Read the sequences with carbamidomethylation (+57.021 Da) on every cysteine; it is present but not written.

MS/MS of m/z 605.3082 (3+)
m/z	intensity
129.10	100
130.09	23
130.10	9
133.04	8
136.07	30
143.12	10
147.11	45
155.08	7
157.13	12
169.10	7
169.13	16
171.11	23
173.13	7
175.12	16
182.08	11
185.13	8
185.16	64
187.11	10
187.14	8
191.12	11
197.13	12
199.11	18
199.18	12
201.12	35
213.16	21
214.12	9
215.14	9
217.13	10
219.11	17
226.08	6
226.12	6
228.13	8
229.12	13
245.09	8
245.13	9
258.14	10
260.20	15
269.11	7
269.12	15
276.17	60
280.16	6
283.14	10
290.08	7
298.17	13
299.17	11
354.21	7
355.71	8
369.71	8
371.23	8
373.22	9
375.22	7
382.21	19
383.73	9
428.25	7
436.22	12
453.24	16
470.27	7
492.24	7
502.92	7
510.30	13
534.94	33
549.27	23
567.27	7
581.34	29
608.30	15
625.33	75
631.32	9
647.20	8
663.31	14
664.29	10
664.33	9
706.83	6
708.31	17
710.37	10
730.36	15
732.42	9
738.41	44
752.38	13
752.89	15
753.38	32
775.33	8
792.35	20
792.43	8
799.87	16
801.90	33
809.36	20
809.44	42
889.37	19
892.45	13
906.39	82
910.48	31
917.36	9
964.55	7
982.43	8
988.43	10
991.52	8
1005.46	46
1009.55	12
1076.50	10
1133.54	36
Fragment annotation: [(129.10, "y1-H2O"), (130.09, "y1-NH3"), (133.04, "imm C(cam)"), (147.11, "y1"), (201.12, "a2"), (229.12, "b2"), (260.20, "y2"), (269.12, "internal-PGN"), (299.17, "internal-NLA"), (369.71, "b7^2"), (371.23, "y3-H2O"), (382.21, "internal-PGNL"), (453.24, "internal-PGNLA"), (549.27, "y4"), (608.30, "b6-NH3"), (625.33, "b6"), (663.31, "y5"), (738.41, "b7"), (775.33, "y6-NH3"), (792.35, "y6"), (792.43, "b8-NH3"), (809.44, "b8"), (889.37, "y7-NH3"), (906.39, "y7"), (988.43, "y8-NH3"), (1005.46, "y8"), (1076.50, "y9")]
Sequence: DLKPGNLAVNENCELK
Confidence: near certain
Modified residues: only the fixed ones
Formula: C76H128N22O27S
Bond coverage: 10 of 15
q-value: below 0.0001
Organism: Sparus aurata
Neutral mass: 1812.903 Da
Stretches of unproven order: D1-L2, K3-N6, C13-E14

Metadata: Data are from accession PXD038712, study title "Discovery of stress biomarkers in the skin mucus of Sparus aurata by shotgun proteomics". organism=Sparus aurata. For digestion, trypsin was used. Analysis was carried out on Q Exactive.